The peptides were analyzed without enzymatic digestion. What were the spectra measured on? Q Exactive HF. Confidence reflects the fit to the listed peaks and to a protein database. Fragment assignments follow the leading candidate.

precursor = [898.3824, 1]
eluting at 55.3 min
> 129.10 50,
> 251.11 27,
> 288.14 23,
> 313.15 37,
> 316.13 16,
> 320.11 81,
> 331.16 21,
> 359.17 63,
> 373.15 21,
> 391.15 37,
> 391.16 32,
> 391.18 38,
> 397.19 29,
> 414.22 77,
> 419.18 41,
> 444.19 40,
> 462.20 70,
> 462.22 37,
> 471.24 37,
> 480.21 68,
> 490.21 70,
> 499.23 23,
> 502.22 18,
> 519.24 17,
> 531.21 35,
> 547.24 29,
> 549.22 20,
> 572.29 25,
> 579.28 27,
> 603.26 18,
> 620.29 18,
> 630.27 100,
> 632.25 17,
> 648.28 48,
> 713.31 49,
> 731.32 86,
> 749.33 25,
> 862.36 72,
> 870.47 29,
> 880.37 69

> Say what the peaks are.
251.11: y2+ +TM, 480.21: y5+ +AGT, 579.28: y6+ +V, 320.11: b3+ +MGM, 419.18: b4+ +V, 490.21: b5+ +A, 547.24: b6+ +G, 648.28: b7+ +T, 749.33: b8+ +T, 391.16: y4-H2O+, 462.20: y5-H2O+, 630.27: b7-H2O+, 731.32: b8-H2O+, 391.18: a4+, 462.22: a5+, 519.24: a6+, 620.29: a7+, 880.37: p-H2O+, 288.14: internal GMV, 331.16: internal AGTT, 359.17: internal GMVA

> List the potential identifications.
MGMVAGTTM (near certain)

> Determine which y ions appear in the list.
y2, y5 and y6.